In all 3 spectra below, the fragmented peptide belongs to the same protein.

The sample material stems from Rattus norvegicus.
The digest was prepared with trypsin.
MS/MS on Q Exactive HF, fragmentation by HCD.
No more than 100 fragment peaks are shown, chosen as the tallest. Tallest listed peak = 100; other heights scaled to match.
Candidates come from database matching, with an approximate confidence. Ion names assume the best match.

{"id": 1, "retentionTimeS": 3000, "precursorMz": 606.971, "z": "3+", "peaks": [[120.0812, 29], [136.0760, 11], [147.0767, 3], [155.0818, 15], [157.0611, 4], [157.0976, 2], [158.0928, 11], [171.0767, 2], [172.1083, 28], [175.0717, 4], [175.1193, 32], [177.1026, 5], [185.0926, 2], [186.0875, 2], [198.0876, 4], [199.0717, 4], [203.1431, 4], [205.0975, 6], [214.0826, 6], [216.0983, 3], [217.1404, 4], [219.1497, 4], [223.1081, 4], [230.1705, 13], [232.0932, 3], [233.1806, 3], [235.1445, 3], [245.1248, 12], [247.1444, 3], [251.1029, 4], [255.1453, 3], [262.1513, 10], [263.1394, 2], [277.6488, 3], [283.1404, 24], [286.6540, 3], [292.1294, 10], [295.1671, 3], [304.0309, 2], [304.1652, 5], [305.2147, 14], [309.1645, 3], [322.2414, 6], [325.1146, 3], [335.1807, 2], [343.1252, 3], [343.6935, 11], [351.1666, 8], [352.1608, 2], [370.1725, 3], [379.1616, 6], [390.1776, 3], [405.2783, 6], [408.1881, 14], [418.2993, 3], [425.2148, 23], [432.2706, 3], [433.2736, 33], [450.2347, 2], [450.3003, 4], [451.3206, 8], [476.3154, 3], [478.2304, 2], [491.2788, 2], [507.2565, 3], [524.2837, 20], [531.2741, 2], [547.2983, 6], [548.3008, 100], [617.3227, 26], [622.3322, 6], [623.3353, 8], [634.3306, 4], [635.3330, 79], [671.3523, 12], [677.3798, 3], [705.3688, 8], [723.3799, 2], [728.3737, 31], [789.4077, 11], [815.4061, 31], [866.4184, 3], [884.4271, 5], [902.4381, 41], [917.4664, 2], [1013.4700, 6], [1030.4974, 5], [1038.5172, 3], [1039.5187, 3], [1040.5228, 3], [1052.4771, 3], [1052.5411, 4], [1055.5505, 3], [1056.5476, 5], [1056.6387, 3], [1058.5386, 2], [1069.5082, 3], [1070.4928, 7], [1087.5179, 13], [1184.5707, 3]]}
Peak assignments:
ion	m/z
y1	175.1193
y2	262.1513
y3	425.2148
y4	524.2837
y5	671.3523
y6	728.3737
y7	815.4061
y8	902.4381
y9	1030.4974
y10	1087.5179
y11	1184.5707
b1	433.2736
b2	548.3008
b3	635.3330
b5	789.4077
b6	917.4664
y1-17	158.0928
y2-17	245.1248
y3-17	408.1881
y4-17	507.2565
y8-18	884.4271
y9-17	1013.4700
y10-18	1069.5082
y10-17	1070.4928
b2-17	531.2741
b3-18	617.3227
a1	405.2783
int(SS-28)	147.0767
int(PG)	155.0818
int(SS-18)	157.0611
int(SP-28)	157.0976
int(SS)	175.0717
int(GF-28)	177.1026
int(SP)	185.0926
int(GQ)	186.0875
int(QS-18)	198.0876
int(GF)	205.0975
int(SSG-18)	214.0826
int(QS)	216.0983
int(FV-28)	219.1497
int(YS-28)	223.1081
int(SSG)	232.0932
int(VY-28)	235.1445
int(FV)	247.1444
int(YS)	251.1029
int(VY)	263.1394
int(PGQ)	283.1404
int(SGF)	292.1294
int(GFV)	304.1652
int(SPGQ)	370.1725
int(SSGF)	379.1616
Imm-F	120.0812
Imm-Y	136.0760
tag ion	305.2147
Candidate: (tmtpro)-QDSPGQSSGFVYSR
Probability: 99%

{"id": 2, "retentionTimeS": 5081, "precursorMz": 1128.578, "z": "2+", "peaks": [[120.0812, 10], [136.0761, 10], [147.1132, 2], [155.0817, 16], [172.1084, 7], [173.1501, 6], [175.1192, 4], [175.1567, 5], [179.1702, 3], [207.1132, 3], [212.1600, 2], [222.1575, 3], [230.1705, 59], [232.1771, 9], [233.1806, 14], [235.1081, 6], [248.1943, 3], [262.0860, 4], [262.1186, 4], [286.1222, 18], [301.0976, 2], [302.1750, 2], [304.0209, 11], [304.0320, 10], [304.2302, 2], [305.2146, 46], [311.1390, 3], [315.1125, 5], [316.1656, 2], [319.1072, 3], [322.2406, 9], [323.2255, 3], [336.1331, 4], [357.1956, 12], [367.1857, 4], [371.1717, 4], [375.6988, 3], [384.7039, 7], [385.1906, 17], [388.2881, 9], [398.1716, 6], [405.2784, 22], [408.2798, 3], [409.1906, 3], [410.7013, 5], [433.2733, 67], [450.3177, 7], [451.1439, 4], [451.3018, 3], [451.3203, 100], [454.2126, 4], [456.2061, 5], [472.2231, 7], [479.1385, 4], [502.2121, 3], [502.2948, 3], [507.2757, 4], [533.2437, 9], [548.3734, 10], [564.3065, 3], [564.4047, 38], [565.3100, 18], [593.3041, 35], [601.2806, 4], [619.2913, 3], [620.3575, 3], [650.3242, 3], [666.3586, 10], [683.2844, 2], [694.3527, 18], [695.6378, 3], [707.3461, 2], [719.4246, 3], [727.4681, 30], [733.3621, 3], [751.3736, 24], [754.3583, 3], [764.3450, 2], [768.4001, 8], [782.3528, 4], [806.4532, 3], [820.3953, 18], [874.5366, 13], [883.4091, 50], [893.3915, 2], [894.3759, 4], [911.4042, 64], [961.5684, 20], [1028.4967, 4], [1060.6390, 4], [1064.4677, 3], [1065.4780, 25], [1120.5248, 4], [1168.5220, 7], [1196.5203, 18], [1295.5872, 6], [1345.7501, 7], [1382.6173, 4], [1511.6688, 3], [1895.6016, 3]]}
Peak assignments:
ion	m/z
y1	451.3203
y2	564.4047
y3	727.4681
y4	874.5366
y5	961.5684
y6	1060.6390
y9	1345.7501
b1	433.2733
b2	593.3041
b3	694.3527
b4	751.3736
b5	911.4042
b7	1065.4780
b8	1196.5203
b9	1295.5872
b10	1382.6173
b4-18	733.3621
b5-18	893.3915
b5-17	894.3759
b11-18	1511.6688
a1	405.2784
a2	565.3100
a3	666.3586
a5	883.4091
a8	1168.5220
int(PG)	155.0817
int(SF-28)	207.1132
int(SF)	235.1081
int(C(cam)T)	262.0860
int(PGM)	286.1222
int(C(cam)TG-18)	301.0976
int(FY)	311.1390
int(GC(cam)P)	315.1125
int(C(cam)TG)	319.1072
int(PGMV)	385.1906
int(SFY)	398.1716
int(PGMVS)	472.2231
int(C(cam)TGC(cam))	479.1385
int(PGMVSF)	619.2913
Imm-F	120.0812
Imm-Y	136.0761
tag ion	305.2146
Candidate: (tmtpro)-QC(cam)TGC(cam)PGMVSFYIK(tmtpro)
Probability: 99%

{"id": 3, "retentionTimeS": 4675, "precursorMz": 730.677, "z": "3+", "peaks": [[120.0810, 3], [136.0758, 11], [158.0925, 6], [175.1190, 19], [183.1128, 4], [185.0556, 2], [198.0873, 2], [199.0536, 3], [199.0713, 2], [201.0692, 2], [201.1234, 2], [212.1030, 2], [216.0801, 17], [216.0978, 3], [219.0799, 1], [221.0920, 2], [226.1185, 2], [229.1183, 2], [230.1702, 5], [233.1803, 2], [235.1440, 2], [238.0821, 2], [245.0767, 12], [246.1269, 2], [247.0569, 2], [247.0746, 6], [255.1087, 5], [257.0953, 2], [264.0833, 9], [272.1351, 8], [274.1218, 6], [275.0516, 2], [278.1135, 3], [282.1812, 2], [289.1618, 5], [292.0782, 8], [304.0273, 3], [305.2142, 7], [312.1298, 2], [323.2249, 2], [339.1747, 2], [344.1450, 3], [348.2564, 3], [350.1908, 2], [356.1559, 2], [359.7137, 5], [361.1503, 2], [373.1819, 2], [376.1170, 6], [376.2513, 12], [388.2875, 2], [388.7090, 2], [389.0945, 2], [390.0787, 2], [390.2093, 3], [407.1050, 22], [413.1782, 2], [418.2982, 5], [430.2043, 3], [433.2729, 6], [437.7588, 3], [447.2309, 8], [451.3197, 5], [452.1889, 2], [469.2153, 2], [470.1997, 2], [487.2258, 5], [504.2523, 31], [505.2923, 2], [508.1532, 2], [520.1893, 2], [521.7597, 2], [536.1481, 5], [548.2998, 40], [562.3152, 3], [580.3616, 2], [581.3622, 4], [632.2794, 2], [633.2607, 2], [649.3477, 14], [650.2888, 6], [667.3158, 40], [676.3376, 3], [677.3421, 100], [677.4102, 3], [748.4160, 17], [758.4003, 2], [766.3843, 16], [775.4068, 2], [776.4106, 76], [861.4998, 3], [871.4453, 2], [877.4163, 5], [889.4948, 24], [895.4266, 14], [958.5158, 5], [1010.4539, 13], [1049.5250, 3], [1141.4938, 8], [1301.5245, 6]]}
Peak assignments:
ion	m/z
y1	175.1190
y2	289.1618
y3	390.2093
y4	447.2309
y5	504.2523
y6	667.3158
y7	766.3843
y8	895.4266
y9	1010.4539
y10	1141.4938
y11	1301.5245
b1	376.2513
b2	433.2729
b3	548.2998
b4	677.3421
b5	776.4106
b6	889.4948
b7	1049.5250
y1-17	158.0925
y2-17	272.1351
y3-17	373.1819
y4-17	430.2043
y5-17	487.2258
y6-17	650.2888
y8-18	877.4163
b5-18	758.4003
a1	348.2564
a4	649.3477
a5	748.4160
a6	861.4998
int(TN-18)	198.0873
int(EV-28)	201.1234
int(TN)	216.0978
int(MD-28)	219.0799
int(YG)	221.0920
int(EV)	229.1183
int(DE)	245.0767
int(IC(cam)-28)	246.1269
int(MD)	247.0746
int(C(cam)M-28)	264.0833
int(IC(cam))	274.1218
int(YGG)	278.1135
int(C(cam)M)	292.0782
int(DEV)	344.1450
int(MDE)	376.1170
int(C(cam)MD)	407.1050
int(IC(cam)MD)	520.1893
int(C(cam)MDE)	536.1481
Imm-Y	136.0758
tag ion	305.2142
Candidate: (tmtpro)-AGDEVIC(cam)MDEVYGGTNR
Probability: 99%

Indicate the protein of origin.
Cystathionine gamma-lyase (Cth, P18757).

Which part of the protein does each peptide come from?
QDSPGQSSGFVYSR (48-61), AGDEVICMDEVYGGTNR (102-118), QCTGCPGMVSFYIK (305-318).

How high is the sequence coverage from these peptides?
Of the 398 residues in the protein, the peptides cover 45, or 11%.